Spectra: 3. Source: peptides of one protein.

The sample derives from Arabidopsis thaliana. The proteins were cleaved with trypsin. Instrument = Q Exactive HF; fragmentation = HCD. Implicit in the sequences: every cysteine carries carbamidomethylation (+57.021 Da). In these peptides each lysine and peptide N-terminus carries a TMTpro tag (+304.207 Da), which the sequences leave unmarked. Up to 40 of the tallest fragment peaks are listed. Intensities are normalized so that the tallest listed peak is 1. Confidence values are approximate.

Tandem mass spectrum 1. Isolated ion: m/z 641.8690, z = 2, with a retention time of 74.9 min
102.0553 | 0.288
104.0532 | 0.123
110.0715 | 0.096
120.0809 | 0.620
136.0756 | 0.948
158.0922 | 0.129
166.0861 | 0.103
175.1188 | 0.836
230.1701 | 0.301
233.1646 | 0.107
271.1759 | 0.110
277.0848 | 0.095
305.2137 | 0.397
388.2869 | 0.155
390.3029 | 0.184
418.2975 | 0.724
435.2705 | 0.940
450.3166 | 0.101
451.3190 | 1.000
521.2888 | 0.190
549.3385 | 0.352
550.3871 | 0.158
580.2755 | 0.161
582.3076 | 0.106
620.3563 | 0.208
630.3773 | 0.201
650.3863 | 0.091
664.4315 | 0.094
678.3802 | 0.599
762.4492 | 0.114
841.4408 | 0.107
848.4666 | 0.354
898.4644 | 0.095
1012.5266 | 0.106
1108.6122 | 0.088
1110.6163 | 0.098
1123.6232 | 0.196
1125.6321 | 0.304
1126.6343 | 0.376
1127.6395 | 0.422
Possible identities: {"SEVLDFIR": "98%"}
Peak identities: 102.0553 (imm(E)), 120.0809 (imm(F)), 158.0922 (y1-NH3), 175.1188 (y1), 271.1759 (y2-NH3), 305.2137 (intact tag), 435.2705 (y3), 521.2888 (b2), 620.3563 (b3), 762.4492 (y6), 848.4666 (b5), 1108.6122 (b7)
Likely co-fragmented peptide: LMEYGNM[+15.9949]LVM[+15.9949]EQENVK [z=4] - 451.3190 (y1), 549.3385 (b2), 550.3871 (y2), 664.4315 (y3), 678.3802 (b3), 841.4408 (b4), 898.4644 (b5)

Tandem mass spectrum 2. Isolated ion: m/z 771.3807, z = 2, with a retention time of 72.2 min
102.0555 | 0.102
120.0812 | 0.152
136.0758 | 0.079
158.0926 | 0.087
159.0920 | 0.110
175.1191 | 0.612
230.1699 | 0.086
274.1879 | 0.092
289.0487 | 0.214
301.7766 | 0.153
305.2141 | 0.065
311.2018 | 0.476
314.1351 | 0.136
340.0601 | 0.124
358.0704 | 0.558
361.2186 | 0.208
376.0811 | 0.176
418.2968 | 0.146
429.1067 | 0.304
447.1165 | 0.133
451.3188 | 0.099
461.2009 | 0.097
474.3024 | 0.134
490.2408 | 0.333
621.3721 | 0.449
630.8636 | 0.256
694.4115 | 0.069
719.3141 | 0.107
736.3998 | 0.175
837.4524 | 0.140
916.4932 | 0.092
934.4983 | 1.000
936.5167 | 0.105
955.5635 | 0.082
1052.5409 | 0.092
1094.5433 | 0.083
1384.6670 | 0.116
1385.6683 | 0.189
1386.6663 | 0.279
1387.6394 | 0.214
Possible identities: {"LFEEGGDWER": "99%"}
Peak identities: 102.0555 (imm(E)), 120.0812 (imm(F)), 158.0926 (y1-NH3), 159.0920 (imm(W)), 175.1191 (y1), 305.2141 (intact tag), 418.2968 (b1), 490.2408 (y3), 694.4115 (b3), 719.3141 (y6)

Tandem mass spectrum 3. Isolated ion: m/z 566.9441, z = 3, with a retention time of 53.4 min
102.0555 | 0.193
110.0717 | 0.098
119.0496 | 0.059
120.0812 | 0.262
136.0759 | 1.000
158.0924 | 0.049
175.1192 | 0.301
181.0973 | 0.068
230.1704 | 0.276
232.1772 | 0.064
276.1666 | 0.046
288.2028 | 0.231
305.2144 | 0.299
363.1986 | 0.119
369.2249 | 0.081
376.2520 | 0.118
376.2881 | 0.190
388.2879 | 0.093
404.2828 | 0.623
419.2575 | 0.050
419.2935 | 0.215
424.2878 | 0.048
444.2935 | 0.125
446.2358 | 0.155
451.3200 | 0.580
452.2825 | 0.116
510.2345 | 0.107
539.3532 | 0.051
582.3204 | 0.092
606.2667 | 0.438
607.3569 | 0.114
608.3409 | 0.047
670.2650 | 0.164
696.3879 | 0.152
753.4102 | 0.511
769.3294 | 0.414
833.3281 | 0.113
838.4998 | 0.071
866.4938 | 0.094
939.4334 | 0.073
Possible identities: {"VYEGLYCM[+15.9949]STR": "99%"}
Peak identities: 102.0555 (imm(E)), 136.0759 (imm(Y)), 158.0924 (y1-NH3), 175.1192 (y1), 276.1666 (y2), 305.2144 (intact tag), 363.1986 (y3), 376.2881 (a1), 404.2828 (b1), 446.2358 (y4-CH4SO), 510.2345 (y4), 539.3532 (a2), 606.2667 (y5-CH4SO), 670.2650 (y5), 696.3879 (b3), 753.4102 (b4), 769.3294 (y6-CH4SO), 833.3281 (y6), 838.4998 (a5), 866.4938 (b5), 939.4334 (y8-CH4SO)

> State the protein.
26S proteasome non-ATPase regulatory subunit 6 homolog (RPN7, Q93Y35).

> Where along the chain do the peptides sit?
SEVLDFIR (37-44), LFEEGGDWER (165-174), VYEGLYCMSTR (180-190).

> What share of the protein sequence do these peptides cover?
covered=29; length=387 residues; coverage=7%